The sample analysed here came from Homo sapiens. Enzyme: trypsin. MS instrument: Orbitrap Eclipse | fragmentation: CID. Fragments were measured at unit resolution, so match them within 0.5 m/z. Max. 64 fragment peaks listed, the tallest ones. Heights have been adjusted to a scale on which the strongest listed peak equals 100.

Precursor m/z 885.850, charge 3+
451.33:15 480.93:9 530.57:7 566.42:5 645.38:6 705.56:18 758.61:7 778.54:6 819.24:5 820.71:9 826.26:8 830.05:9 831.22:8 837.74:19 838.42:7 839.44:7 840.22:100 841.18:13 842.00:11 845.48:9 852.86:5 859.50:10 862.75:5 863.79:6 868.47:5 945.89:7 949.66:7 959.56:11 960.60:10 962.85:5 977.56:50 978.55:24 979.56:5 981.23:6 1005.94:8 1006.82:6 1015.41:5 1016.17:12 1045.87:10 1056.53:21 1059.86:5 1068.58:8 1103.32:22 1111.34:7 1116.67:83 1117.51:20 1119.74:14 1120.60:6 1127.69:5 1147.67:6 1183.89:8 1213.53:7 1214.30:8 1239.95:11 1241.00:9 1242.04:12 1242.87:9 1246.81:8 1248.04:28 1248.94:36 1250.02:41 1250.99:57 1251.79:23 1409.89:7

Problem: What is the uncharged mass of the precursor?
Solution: The m/z less the proton mass (1.00728), all multiplied by 3, is 2654.528 Da.

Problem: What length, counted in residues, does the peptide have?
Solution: A total of 15 residues.

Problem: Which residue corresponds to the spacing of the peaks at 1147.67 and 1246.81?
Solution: The two peaks differ by 99.14; this matches valine (V), residue mass 99.07.

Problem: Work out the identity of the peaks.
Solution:
b9(2+) 840.22
y6 977.56
y6 iso1 978.55
b14(2+) 1103.32
y7(2+) 705.56
y1 451.33
y14(2+) 1119.74
y6-H2O 959.56
b13(2+) 1045.87
b5 859.50
b8 1246.81
y12(2+) 1005.94
b4 758.61
y11(2+) 949.66
b11(2+) 945.89
y7 1409.89
b3 645.38
b7 1147.67
b12(2+) 981.23
y9(2+) 819.24
y2 566.42

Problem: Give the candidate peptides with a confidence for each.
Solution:
- [TMTpro]-LNLLTC[Carbamidomethyl]QVK[TMTpro]PNAEDK[TMTpro] | 99%